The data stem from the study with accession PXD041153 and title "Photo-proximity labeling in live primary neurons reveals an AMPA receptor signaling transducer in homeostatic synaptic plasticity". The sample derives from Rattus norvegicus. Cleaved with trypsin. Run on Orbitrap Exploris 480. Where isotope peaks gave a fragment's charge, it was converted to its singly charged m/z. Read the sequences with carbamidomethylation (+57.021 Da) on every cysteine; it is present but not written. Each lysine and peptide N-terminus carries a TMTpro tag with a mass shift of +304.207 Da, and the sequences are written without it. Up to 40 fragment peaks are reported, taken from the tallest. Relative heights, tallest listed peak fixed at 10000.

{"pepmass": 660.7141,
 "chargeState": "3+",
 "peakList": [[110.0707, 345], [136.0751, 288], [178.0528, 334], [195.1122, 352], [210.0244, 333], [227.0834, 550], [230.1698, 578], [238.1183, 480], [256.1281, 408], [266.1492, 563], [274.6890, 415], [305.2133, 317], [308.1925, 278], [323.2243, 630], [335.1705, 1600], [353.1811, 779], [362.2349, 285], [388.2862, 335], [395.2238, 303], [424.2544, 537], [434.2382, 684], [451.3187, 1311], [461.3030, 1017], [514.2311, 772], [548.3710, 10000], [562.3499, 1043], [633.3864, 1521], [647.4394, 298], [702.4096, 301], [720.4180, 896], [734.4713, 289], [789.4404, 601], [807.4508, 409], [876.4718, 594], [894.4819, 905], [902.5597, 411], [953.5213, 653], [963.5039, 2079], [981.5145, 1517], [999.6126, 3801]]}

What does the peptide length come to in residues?
The peptide has 15 residues.

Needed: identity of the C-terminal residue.
Lysine [K].

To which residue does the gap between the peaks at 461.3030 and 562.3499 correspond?
Subtraction gives 101.0469, which matches the residue mass of threonine (T) (101.0477).

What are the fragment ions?
451.3187 (y1 +K), 548.3710 (y2 +P), 274.6890 (y2^2), 647.4394 (y3 +V), 734.4713 (y4 +S), 902.5597 (y6 +PA), 999.6126 (y7 +P), 362.2349 (b1 +G), 461.3030 (b2 +V), 562.3499 (b3 +T), 633.3864 (b4 +A), 720.4180 (b5 +S), 807.4508 (b6 +S), 894.4819 (b7 +S), 981.5145 (b8 +S), 702.4096 (b5-H2O), 789.4404 (b6-H2O), 876.4718 (b7-H2O), 963.5039 (b8-H2O), 953.5213 (a8), 195.1122 (int PP), 238.1183 (int PAS-H2O), 256.1281 (int PAS), 266.1492 (int PPA), 353.1811 (int SPPA), 305.2133 (intact tag)

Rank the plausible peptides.
GVTASSSSPPASVPK (secure)

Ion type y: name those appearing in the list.
y1, y2, y3, y4, y6 and y7.

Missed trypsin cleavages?
None were missed.